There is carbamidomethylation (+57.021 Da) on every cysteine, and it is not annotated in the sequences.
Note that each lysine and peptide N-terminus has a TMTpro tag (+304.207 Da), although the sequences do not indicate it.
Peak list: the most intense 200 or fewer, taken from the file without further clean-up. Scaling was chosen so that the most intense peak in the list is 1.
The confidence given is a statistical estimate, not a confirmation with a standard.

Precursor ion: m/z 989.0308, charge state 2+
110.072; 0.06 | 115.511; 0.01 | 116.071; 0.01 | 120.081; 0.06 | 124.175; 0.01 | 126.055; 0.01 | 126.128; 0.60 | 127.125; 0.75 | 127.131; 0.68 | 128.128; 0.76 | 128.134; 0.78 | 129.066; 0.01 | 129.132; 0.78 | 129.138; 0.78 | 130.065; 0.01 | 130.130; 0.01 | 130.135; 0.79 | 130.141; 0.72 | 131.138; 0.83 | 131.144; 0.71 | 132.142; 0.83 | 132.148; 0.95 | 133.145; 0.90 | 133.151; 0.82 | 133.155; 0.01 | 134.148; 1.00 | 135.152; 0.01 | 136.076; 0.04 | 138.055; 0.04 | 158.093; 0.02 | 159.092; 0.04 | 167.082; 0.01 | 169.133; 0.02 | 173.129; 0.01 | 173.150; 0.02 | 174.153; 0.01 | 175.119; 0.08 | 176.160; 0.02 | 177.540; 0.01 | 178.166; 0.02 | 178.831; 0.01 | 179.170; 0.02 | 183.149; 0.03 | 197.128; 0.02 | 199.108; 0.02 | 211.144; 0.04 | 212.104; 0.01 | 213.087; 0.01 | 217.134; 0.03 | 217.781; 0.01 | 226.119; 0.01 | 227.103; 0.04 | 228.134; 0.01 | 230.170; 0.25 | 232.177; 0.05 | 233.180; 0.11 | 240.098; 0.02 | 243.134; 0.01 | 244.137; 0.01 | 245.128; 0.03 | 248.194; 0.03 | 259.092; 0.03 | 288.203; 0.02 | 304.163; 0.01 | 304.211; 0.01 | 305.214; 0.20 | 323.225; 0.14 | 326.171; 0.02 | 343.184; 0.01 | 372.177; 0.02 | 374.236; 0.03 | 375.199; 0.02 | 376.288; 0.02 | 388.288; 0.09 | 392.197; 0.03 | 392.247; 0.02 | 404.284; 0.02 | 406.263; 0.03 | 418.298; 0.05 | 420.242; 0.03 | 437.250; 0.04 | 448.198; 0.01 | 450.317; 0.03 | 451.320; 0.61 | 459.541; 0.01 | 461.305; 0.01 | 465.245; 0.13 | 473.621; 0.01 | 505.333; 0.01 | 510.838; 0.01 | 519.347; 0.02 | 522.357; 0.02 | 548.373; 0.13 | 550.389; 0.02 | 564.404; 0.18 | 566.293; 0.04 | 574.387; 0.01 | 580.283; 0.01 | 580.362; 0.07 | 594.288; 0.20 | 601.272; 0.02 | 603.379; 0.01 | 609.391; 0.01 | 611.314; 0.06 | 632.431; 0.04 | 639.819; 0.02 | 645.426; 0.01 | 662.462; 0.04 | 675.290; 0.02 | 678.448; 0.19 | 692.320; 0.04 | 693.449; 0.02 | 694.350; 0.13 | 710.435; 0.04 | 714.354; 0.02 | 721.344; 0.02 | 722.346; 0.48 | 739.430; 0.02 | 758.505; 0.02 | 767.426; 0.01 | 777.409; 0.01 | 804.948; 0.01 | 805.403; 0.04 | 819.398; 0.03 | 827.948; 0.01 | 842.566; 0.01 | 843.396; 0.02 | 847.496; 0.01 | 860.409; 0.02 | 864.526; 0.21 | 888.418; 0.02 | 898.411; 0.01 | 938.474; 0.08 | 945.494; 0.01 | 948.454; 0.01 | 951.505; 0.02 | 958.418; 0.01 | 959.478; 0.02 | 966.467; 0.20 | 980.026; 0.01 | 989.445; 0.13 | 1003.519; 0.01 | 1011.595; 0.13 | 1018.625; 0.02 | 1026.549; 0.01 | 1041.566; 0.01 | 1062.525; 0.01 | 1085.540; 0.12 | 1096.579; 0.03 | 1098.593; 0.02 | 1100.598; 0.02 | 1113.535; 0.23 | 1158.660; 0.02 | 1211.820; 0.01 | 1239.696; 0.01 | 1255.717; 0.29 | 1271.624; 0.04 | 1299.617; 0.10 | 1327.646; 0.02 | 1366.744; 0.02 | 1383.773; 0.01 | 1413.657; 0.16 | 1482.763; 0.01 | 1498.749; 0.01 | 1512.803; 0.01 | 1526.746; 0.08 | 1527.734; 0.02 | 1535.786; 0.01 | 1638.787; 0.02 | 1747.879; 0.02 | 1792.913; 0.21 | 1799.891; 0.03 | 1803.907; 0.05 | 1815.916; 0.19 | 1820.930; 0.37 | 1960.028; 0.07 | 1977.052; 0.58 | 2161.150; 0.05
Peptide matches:
- CEQPFFWNIK 0.99
Mods: only the fixed ones; Share of listed intensity explained: 82%; Cleavages seen: 9 of 9; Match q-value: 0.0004; Protein's organism: Python bivittatus; Observed mass: 1976.047 Da; Stretches of unproven order: none
Peak annotations:
134.148,reporter
132.148,reporter
133.145,reporter
131.138,reporter
132.142,reporter
133.151,reporter
130.135,reporter
128.134,reporter
129.138,reporter
129.132,reporter
128.128,reporter
127.125,reporter
130.141,reporter
131.144,reporter
127.131,reporter
451.320,y1
126.128,reporter
1977.052,precursor
722.346,b3
1255.717,y7
1113.535,b6
864.526,y4
594.288,b2
305.214,cleaved tag
966.467,b5
678.448,y3
564.404,y2
1413.657,b8
1011.595,y5
694.350,a3
465.245,b1
1085.540,a6
1299.617,b7
938.474,a5
1526.746,b9
120.081,imm(F)
159.092,imm(W)
437.250,a1
1271.624,a7
566.293,a2
805.403,int PFFWNI
692.320,int PFFWN
819.398,b4
217.134,int PF-CO
245.128,int PF
392.197,int PFF
1366.744,y8-NH3
1158.660,y6
1383.773,y8
980.026,precursor-H2O++
226.119,int QP
448.198,int FWN
948.454,b5-H2O
847.496,y4-NH3
130.130,reporter
1498.749,a9
135.152,reporter
133.155,reporter
228.134,int NI

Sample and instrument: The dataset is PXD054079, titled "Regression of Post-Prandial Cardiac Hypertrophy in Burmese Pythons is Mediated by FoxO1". Taxon: Python bivittatus. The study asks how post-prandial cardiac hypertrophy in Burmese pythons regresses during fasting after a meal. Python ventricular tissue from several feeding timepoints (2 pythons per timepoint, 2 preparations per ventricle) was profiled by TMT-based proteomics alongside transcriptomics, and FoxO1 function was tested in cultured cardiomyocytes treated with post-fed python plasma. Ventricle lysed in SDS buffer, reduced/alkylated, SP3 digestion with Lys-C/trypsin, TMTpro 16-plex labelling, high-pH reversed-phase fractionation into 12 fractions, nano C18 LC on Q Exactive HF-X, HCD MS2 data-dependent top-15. Sample details: material: heart ventricle tissue; mixed: pooled feeding timepoints (TMT multiplex). Proteins were proteolysed with trypsin. What were the spectra measured on? Q Exactive HF-X. Fragment peaks have been charge-reduced to 1+ wherever their charge could be determined.